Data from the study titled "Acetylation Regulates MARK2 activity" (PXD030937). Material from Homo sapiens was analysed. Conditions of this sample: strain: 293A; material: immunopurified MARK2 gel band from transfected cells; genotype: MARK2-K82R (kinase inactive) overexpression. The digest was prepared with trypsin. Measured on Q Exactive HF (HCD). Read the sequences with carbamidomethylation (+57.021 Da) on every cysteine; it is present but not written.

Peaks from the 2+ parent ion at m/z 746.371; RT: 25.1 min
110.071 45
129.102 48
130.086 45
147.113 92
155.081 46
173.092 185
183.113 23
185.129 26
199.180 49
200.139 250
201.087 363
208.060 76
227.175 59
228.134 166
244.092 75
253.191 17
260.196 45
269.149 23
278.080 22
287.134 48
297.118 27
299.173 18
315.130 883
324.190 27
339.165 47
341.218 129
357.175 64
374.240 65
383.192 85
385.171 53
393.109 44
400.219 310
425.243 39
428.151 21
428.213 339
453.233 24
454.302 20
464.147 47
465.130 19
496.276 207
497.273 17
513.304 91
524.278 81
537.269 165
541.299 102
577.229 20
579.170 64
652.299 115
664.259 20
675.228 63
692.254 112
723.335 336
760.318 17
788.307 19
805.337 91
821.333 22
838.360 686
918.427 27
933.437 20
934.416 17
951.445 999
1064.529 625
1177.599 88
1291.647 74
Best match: AENLLLDADM[+31.9898]NIK, good, 90%
Bonds covered: 11 of 12 | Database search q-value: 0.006 | Observed mass: 1490.727 Da | Order taken from the database: A1-E2
Peak assignments: 147.113 = y1, 260.196 = y2, 374.240 = y3, 537.269 = y4, 652.299 = y5, 723.335 = y6, 838.360 = y7, 951.445 = y8, 1064.529 = y9, 1291.647 = y11, 201.087 = b2, 315.130 = b3, 428.213 = b4, 541.299 = b5, 129.102 = y1-H2O, 130.086 = y1-NH3, 821.333 = y7-NH3, 933.437 = y8-H2O, 934.416 = y8-NH3, 297.118 = b3-H2O, 173.092 = a2, 287.134 = a3, 400.219 = a4, 513.304 = a5, 199.180 = internal LL-CO, 200.139 = internal NL-CO, 227.175 = internal LL, 228.134 = internal NL, 244.092 = internal EN, 278.080 = internal M[+31.9898]N, 339.165 = internal ENL-H2O, 341.218 = internal NLL, 357.175 = internal ENL, 393.109 = internal DM[+31.9898]N, 454.302 = internal NLLL, 464.147 = internal ADM[+31.9898]N, 465.130 = internal DADM[+31.9898]